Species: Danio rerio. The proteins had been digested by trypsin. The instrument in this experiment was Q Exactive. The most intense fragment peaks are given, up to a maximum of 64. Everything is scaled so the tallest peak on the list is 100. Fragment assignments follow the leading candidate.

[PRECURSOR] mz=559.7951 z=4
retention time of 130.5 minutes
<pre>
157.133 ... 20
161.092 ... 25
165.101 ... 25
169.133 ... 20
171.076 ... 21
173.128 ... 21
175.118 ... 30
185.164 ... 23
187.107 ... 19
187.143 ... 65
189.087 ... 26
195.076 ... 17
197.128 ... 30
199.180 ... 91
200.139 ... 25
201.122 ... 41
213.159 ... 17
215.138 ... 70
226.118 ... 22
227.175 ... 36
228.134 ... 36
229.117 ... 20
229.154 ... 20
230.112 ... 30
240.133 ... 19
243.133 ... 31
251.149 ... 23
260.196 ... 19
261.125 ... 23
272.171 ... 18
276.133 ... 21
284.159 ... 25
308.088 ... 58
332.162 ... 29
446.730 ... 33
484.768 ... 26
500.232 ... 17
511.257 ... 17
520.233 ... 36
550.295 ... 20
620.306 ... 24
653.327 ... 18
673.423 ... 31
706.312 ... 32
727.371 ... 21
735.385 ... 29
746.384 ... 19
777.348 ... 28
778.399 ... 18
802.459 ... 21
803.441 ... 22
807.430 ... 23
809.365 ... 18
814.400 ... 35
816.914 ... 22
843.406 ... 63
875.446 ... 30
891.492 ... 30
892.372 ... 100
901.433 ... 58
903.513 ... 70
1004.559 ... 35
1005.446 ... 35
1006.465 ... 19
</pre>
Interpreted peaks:
161.09: a2
171.08: b2-H2O
189.09: b2
284.16: b3-H2O
727.37: y6
746.38: b14-H2O(2+)
814.40: y7
901.43: y8
Putative IDs: {"STLADKHELLNLSSSNHLEK": "possible"}
Measured neutral mass: 2235.151 Da